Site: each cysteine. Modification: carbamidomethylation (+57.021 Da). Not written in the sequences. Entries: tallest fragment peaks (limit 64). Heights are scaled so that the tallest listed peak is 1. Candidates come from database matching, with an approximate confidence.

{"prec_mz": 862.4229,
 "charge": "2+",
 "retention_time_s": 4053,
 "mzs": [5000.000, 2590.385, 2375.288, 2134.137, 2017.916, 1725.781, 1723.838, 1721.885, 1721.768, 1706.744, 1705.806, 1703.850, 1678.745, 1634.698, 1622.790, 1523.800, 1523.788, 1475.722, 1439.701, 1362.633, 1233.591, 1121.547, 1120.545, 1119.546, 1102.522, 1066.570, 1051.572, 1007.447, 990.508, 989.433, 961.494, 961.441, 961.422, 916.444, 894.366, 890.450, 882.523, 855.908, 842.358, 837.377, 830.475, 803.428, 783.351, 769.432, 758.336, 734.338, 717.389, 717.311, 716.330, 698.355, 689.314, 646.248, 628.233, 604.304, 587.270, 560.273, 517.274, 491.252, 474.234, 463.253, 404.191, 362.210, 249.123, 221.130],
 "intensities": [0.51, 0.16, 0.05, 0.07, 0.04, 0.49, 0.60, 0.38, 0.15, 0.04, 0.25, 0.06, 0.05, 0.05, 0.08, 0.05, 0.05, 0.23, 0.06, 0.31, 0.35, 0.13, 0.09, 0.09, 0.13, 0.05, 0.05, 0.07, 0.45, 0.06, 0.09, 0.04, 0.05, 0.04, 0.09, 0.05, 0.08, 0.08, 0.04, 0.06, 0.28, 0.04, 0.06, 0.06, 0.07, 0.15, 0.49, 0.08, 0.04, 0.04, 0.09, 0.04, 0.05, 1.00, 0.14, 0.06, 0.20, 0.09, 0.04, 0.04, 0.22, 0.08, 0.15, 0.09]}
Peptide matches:
  TFIENECLLSLNDR (99%)
Molecular formula: C73H118N20O26S
Precursor error: +3.8 ppm
Cleavages seen: 11 of 13
Order not shown by the fragments: N12-R14
Annotated peaks:
221.130: a2
249.123: b2
362.210: b3
404.191: y3
463.253: a4
491.252: b4
517.274: y4
560.273: y9++
604.304: y5
716.330: b6-H2O
717.311: b6-NH3
717.389: y6
734.338: b6
830.475: y7
894.366: b7
989.433: b8-H2O
990.508: y8
1007.447: b8
1102.522: b9-H2O
1119.546: y9
1120.545: b9
1121.547: b9 M+1
1233.591: y10
1362.633: y11
1475.722: y12
1622.790: y13
1723.838: precursor

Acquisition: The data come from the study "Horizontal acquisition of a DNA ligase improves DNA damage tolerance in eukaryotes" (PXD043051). The sample derives from Adineta vaga. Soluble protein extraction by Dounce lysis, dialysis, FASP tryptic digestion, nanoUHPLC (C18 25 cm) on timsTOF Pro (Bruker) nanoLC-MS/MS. Experimental condition: material: whole animal soluble protein extract. Digest: trypsin. Tandem mass spectra were obtained on timsTOF Pro.